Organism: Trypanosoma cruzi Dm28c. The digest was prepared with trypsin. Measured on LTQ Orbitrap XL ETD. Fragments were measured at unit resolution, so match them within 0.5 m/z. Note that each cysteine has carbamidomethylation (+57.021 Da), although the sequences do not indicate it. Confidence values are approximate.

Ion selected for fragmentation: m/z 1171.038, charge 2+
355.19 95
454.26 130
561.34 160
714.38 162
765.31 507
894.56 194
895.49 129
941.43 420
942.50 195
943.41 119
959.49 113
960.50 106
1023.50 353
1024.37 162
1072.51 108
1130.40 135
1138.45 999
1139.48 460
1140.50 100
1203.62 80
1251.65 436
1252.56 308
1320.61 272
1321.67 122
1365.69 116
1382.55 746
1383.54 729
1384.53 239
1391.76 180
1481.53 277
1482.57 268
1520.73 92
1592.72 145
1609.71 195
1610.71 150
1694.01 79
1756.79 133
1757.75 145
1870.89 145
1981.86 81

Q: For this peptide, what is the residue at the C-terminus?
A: Arginine, i.e. R.

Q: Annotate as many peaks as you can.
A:
y5: 561.34
y7: 765.31
y8: 894.56
y9: 1023.50
y10: 1138.45
y11: 1251.65
y12: 1382.55
y13: 1481.53
y14: 1609.71
y15: 1756.79
b9: 959.49
b11: 1203.62
y12-NH3: 1365.69
y14-NH3: 1592.72
b4-H2O: 355.19
b5-H2O: 454.26
b7-H2O: 714.38
b9-H2O: 941.43
b10-H2O: 1072.51
y8 isotope: 895.49
y9 isotope: 1024.37
y10 isotope: 1139.48
y11 isotope: 1252.56
y12 isotope: 1383.54
y13 isotope: 1482.57
y14 isotope: 1610.71
y15 isotope: 1757.75

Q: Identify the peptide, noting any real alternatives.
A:
* EGADVLM(+15.99)QVMLDEEGFAESVR (0.99)

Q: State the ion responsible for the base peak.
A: Peak at m/z 1138.45, assigned y10: the last 10 residues (DEEGFAESVR), charge 1+.

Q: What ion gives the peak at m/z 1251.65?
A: m/z 1251.65 represents y11, namely the last 11 residues (LDEEGFAESVR), charge 1+.